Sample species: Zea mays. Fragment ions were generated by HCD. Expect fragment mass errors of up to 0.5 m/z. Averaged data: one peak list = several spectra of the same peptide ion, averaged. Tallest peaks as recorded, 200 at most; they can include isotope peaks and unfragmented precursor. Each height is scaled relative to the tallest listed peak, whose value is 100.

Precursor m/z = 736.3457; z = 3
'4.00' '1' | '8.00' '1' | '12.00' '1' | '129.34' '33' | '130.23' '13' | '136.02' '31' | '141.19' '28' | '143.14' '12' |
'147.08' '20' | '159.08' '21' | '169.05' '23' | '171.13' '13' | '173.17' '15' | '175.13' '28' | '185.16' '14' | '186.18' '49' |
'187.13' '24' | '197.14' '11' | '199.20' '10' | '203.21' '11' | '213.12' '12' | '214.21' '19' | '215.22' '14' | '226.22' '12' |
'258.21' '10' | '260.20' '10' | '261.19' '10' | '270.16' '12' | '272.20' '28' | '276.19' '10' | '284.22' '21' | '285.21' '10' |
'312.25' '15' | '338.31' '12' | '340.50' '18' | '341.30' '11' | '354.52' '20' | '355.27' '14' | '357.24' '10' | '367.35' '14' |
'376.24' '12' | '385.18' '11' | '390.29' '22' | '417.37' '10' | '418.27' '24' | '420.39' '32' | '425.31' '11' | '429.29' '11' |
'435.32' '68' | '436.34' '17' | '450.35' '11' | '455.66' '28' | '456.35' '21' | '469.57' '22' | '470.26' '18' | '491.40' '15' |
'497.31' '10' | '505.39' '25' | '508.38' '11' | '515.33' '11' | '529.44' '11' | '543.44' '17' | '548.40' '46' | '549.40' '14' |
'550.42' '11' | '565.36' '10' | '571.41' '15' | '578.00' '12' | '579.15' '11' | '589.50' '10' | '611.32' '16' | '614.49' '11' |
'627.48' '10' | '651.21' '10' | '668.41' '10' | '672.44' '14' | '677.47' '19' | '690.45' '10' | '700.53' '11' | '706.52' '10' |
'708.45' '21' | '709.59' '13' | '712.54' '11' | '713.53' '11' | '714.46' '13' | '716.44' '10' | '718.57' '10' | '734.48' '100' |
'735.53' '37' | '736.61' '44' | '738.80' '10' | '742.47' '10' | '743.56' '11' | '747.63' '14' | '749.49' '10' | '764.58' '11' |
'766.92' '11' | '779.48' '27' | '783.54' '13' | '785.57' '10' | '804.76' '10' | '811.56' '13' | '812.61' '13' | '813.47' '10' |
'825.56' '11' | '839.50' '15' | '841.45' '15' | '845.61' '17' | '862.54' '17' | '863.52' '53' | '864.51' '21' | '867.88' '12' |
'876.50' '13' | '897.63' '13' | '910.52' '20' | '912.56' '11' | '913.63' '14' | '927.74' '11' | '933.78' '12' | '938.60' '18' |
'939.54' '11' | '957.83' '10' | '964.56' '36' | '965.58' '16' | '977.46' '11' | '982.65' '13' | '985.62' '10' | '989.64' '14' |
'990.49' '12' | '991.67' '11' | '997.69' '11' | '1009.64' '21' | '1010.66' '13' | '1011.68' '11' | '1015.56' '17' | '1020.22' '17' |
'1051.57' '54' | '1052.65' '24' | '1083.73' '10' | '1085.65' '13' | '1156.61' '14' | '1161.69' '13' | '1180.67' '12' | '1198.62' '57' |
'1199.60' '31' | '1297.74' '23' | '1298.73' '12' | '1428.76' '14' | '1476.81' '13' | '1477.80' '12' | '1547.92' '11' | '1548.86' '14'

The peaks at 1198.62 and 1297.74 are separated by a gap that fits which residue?
The two peaks differ by 99.12; this matches valine (V), residue mass 99.07.

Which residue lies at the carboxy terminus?
Arginine, i.e. R.

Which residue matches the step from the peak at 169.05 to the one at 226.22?
They sit 57.17 apart, and that matches glycine (G) (residue mass 57.02).

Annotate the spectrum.
Y immonium at 136.02, a2 at 141.19, W immonium at 159.08, b2 at 169.05, y1 at 175.13, b3 at 226.22, y2 at 338.31, b7++ at 390.29, y3-NH3 at 418.27, y3 at 435.32, y3 iso1 at 436.34, b5 at 456.35, b9++ at 505.39, y4 at 548.40, y4 iso1 at 549.40, y5 at 677.47, y6-H2O at 716.44, b7 at 779.48, y13++ at 783.54, y7 at 863.52, y7 iso1 at 864.51, y14++ at 876.50, b8 at 910.52, y8 at 964.56, y8 iso1 at 965.58, b9 at 1009.64, b9 iso1 at 1010.66, y17++ at 1020.22, y9 at 1051.57, y9 iso1 at 1052.65, b10 at 1156.61, y10 at 1198.62, y10 iso1 at 1199.60, y11 at 1297.74, y11 iso1 at 1298.73, y12 at 1428.76

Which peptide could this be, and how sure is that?
APGETWHMVFSTEGEIPYR
Reliability: high, 99%

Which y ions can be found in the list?
y1, y2, y3, y4, y5, y7, y8, y9, y10, y11, y12, y13, y14 and y17.

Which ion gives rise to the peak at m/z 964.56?
Identity of m/z 964.56: y8 - the last 8 residues (TEGEIPYR), charge 1+.